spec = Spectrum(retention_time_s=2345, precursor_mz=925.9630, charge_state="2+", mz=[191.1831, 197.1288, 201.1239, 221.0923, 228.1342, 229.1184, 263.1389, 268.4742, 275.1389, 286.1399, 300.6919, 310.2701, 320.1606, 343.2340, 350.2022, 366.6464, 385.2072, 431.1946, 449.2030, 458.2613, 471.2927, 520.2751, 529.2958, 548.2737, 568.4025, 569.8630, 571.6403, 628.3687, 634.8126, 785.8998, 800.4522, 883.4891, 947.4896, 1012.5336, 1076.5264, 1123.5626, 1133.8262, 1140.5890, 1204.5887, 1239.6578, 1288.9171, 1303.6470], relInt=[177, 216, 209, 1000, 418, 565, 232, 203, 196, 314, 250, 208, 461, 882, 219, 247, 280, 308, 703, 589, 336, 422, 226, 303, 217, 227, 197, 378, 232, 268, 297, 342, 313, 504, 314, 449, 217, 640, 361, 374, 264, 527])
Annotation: 197.1288 [int. PV], 201.1239 [int. VE-CO], 221.0923 [b2], 228.1342 [int. VQ], 229.1184 [int. VE], 286.1399 [int. GVE], 320.1606 [b3], 343.2340 [y3], 385.2072 [int. GVEV], 431.1946 [b4-H2O], 449.2030 [b4], 458.2613 [y4], 520.2751 [a5], 548.2737 [b5], 628.3687 [y6], 800.4522 [y8], 883.4891 [y9-CH4SO], 947.4896 [y9], 1012.5336 [y10-CH4SO], 1076.5264 [y10], 1140.5890 [y11-CH4SO], 1204.5887 [y11], 1239.6578 [y12-CH4SO], 1303.6470 [y12]
Candidate sequences: {"YGVEVVQEM(ox)ATGIDPVK": "near certain"}
Formula: C81H131N19O28S; Calculated mass: 1849.9132 Da; Precursor error: -0.9 ppm; Matched intensity: 71%; Cleavages seen: 11 of 16; Protein match: Sulfide dehydrogenase, flavoprotein subunit (fccB-1, Q8KDN1); Location: 103-119; Observed mass: 1849.911 Da; Order not fixed by the main ion series: Y1-G2, A10-T11, G12-I13, P15-K17

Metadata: The sample derives from Chlorobaculum tepidum TLS. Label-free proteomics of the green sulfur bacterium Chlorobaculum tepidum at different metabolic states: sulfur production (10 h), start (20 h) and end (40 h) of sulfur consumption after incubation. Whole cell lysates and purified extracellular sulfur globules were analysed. Conditions of this sample: material: extracellular sulfur globules; time: 20 hours post incubation. The proteins were cleaved with trypsin. For these spectra the fragmentation method was HCD.